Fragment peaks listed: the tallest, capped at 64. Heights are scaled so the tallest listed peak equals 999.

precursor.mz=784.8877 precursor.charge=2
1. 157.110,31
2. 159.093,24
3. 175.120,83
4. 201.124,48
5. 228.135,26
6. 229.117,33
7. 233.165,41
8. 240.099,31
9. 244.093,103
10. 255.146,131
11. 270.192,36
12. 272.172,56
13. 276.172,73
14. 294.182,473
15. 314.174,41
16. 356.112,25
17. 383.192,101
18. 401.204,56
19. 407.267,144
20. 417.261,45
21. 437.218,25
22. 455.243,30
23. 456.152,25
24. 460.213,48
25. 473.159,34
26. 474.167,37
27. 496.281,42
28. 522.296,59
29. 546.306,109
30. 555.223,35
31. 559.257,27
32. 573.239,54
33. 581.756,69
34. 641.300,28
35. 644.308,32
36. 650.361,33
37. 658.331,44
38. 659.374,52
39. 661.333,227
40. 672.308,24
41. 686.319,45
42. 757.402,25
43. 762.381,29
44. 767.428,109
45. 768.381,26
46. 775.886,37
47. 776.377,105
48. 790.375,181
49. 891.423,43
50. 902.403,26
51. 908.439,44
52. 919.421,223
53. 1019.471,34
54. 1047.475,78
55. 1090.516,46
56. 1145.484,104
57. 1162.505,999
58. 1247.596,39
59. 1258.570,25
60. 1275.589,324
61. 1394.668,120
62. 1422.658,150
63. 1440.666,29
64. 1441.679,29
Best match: RLFEDEEQDLFK
How sure: 99%
Precursor mass error: +5.7 ppm; Bonds covered: 10 of 11
Peak annotations:
m/z 201.12: internal DL-CO
m/z 229.12: internal DL
m/z 244.09: internal QD
m/z 270.19: b2
m/z 276.17: y2-H2O
m/z 294.18: y2
m/z 407.27: y3
m/z 417.26: b3
m/z 460.21: b7²⁺
m/z 522.30: y4
m/z 546.31: b4
m/z 573.24: b9-NH3²⁺
m/z 581.76: b9²⁺
m/z 644.31: b5-NH3
m/z 661.33: b5
m/z 762.38: a6
m/z 775.89: precursor-H2O²⁺
m/z 776.38: precursor-NH3²⁺
m/z 790.38: b6
m/z 891.42: a7
m/z 908.44: y7
m/z 919.42: b7
m/z 1047.48: b8
m/z 1145.48: b9-NH3
m/z 1162.51: b9
m/z 1247.60: a10
m/z 1258.57: b10-NH3
m/z 1275.59: b10
m/z 1394.67: a11
m/z 1422.66: b11

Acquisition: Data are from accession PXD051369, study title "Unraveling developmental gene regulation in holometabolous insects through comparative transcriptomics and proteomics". The sample was taken from Bombyx mori. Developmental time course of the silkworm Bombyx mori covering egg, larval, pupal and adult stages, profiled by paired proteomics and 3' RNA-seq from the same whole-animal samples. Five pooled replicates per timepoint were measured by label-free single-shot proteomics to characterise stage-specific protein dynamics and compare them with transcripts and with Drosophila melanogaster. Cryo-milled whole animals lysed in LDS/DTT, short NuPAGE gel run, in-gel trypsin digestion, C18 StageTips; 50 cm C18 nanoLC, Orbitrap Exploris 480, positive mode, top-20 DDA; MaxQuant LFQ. Sample details: material: whole animal; time: pupa, day 3 post-pupation; stage: pupa. Cleaved with trypsin. Instrument = Orbitrap Exploris 480; fragmentation = HCD.